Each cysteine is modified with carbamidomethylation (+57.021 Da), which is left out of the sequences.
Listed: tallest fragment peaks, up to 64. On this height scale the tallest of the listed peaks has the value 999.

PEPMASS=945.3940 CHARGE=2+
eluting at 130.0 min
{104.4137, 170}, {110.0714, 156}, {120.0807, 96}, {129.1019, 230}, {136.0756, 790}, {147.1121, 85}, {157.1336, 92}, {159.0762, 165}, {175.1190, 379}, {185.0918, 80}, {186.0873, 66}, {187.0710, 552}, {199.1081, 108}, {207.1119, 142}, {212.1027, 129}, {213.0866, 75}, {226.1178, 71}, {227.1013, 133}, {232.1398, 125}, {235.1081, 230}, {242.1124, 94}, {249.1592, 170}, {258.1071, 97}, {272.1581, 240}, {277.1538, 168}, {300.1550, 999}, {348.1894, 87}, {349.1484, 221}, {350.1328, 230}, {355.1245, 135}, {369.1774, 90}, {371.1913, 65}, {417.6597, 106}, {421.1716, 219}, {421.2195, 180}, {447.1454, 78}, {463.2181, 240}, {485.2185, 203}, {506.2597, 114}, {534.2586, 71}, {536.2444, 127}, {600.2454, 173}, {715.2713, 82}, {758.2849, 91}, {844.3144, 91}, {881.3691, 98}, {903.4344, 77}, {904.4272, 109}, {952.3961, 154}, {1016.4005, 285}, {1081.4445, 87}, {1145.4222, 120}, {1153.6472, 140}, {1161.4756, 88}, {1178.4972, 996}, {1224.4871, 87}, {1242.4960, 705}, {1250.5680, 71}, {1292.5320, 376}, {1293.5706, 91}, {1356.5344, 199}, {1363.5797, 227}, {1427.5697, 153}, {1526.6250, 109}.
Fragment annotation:
y1: 175.12
y3: 485.22
y4: 600.25
y5: 715.27
y6: 844.31
y8: 1016.40
y10: 1242.50
y11: 1356.53
y12: 1427.57
b2: 187.07
b3: 300.16
b4: 463.22
b5: 534.26
y3-CH4SO: 421.22
y4-CH4SO: 536.24
y7-CH4SO: 881.37
y8-CH4SO: 952.40
y9-CH4SO: 1081.44
y10-CH4SO: 1178.50
y10-H2O: 1224.49
y11-CH4SO: 1292.53
y12-CH4SO: 1363.58
a2: 159.08
a3: 272.16
a5: 506.26
internal-AN: 186.09
internal-PE-CO: 199.11
internal-YA-CO: 207.11
internal-NP: 212.10
internal-PE: 227.10
internal-YA: 235.11
internal-IY-CO: 249.16
internal-IY: 277.15
internal-AIY: 348.19
internal-YAN: 349.15
immonium Y: 136.08
Candidate: DAIYANPEATEDDYM[Oxidation]R
Assignment confidence: near certain
Modifications: oxidation on M15
Chemical formula: C79H116N20O32S
Precursor error: -2.7 ppm
Intensity explained: 74%
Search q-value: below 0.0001
Species: Bordetella bronchiseptica
Order taken from the database: D1-A2, P7-E8, A9-T10, Y14-M15

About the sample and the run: The sample was taken from Bordetella bronchiseptica. The protease here was trypsin. The spectra were recorded on Q Exactive.